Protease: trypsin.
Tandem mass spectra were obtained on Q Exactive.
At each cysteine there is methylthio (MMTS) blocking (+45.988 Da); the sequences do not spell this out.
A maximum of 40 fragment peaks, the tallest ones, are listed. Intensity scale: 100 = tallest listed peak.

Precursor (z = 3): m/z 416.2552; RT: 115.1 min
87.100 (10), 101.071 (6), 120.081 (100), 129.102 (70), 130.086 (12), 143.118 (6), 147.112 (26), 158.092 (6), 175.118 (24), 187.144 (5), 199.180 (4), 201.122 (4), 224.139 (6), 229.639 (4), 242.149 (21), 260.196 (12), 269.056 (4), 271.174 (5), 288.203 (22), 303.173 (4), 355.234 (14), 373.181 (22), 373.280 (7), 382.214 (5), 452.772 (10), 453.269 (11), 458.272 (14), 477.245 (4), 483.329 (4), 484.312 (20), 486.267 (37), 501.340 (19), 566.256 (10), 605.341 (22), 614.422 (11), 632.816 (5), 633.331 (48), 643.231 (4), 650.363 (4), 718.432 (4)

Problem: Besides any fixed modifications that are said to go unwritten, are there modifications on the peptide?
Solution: None.

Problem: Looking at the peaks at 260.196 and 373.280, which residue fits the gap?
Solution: The step is 113.084; leucine or isoleucine (L/I) has residue mass 113.084 and matches it.

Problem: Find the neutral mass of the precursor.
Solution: The expression (m/z − 1.00728) × 3 evaluates to 1245.744 Da.

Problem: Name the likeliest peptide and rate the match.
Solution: SREIFIQLIK (99%)

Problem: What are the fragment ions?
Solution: {"101.071": "Q immonium", "120.081": "F immonium", "129.102": "y1-H2O", "130.086": "y1-NH3", "147.112": "y1", "187.144": "y3++", "242.149": "internal IQ", "260.196": "y2", "355.234": "internal IQL", "373.181": "b3", "373.280": "y3", "458.272": "a4", "483.329": "y4-H2O", "484.312": "y4-NH3", "486.267": "b4", "501.340": "y4", "605.341": "a5", "614.422": "y5", "633.331": "b5"}

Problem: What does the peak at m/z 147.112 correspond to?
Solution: m/z 147.112 is identified as y1, representing the last residue (K), charge 1+.